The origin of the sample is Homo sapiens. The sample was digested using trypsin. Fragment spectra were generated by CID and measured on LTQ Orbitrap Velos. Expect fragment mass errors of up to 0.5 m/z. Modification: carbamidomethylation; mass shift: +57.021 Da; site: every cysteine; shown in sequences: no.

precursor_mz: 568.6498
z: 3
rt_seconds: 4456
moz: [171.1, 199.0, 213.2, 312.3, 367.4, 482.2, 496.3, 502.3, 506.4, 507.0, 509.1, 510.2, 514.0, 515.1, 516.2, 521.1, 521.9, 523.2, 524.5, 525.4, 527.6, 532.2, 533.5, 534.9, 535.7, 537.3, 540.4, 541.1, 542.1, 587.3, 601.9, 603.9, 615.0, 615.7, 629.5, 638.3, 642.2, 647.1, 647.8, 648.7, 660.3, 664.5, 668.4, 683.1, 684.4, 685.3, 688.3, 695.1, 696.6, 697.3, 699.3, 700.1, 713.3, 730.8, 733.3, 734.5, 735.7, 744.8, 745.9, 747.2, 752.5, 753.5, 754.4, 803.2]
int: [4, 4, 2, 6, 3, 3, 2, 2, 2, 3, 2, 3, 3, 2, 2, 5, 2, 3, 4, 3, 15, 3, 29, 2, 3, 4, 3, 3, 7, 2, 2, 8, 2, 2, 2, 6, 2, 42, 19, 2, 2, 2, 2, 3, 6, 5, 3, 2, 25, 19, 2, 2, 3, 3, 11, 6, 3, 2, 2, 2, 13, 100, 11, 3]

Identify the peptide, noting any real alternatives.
{"VVLVSSASDIPVQSHR[Label:13C(6)15N(4)]": 0.99}

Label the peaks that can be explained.
b_2 199.0, b_3 312.3, y_4 537.3, y_11++ 603.9, y_12++ 647.1, y_13++ 696.6, y_6 733.3, y_6 isotope 734.5, y_14++ 753.5